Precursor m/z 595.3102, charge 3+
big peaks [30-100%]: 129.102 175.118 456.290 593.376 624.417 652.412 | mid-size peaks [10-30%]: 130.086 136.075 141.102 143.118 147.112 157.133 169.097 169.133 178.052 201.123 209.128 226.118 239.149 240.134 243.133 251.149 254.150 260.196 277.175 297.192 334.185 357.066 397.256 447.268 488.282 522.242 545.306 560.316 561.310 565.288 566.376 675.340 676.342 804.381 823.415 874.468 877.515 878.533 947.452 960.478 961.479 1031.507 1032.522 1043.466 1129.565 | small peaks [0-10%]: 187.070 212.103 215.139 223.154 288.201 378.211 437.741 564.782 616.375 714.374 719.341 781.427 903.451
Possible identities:
- QKLFQEDNGMPVHLK (prob. 0.90)
Precursor error: +0.0 ppm; Explained intensity: 31%
Peak identities: 129.10 = y(1)-H2O+, 593.38 = y(5)+, 297.19 = y(5)++, 397.26 = y(3)+, 147.11 = y(1)+, 130.09 = y(1)-NH3+, 334.19 = int(PVH), 240.13 = b(2)-NH3+, 522.24 = b(9)-NH3++, 260.20 = y(2)+, 239.15 = b(2)-H2O+, 1043.47 = b(9)-NH3+, 447.27 = int(PVHL), 781.43 = y(7)+
Likely interfering peptide: RVTVPVPAGVEDGQTVR (3+), giving 175.12 = y(1)+, 456.29 = b(4)+, 560.32 = y(5)+, 652.41 = b(6)+, 675.34 = y(6)+, 804.38 = y(7)+, 903.45 = y(8)+, 960.48 = y(9)+, 1031.51 = y(10)+

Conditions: Derived from Rattus norvegicus. Recorded for this sample: material: cardiac mitochondria; treatment: ex vivo ischemia-reperfusion; medium: hyperglycemic Krebs-Henseleit buffer. Peptides were generated by digestion with trypsin. Measured on Q Exactive HF.